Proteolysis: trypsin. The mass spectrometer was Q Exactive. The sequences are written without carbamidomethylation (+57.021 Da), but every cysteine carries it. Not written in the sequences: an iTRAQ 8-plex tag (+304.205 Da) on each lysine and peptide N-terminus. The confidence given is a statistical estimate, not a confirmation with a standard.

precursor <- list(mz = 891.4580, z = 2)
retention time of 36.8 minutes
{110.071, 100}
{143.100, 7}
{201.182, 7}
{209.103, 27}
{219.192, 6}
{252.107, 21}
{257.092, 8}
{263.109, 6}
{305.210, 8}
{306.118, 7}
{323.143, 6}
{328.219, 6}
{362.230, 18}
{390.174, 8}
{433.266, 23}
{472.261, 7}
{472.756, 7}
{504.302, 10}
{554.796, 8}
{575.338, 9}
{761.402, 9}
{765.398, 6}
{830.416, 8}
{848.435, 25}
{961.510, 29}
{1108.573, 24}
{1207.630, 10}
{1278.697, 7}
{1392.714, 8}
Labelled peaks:
390.174	y3 +HAY
362.230	b1 +G
433.266	b2 +A
504.302	b3 +A
575.338	b4 +A
761.402	b6 +GE
848.435	b7 +S
961.510	b8 +L
1108.573	b9 +F
1207.630	b10 +V
1278.697	b11 +A
1392.714	b12 +N
765.398	b13(2+) +H
830.416	b7-H2O
209.103	internal-HA
252.107	internal-NH
323.143	internal-ANH
110.071	Imm-H
305.210	tag ion
Candidate: GAAAGESLFVANHAY (0.99)
PTMs: only the fixed ones
Molecular formula: C73[13C]7H120N21[15N]O24
Monoisotopic mass: 1780.9051 Da
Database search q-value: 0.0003
Protein: Fructose-bisphosphate aldolase (A0A162BDB6)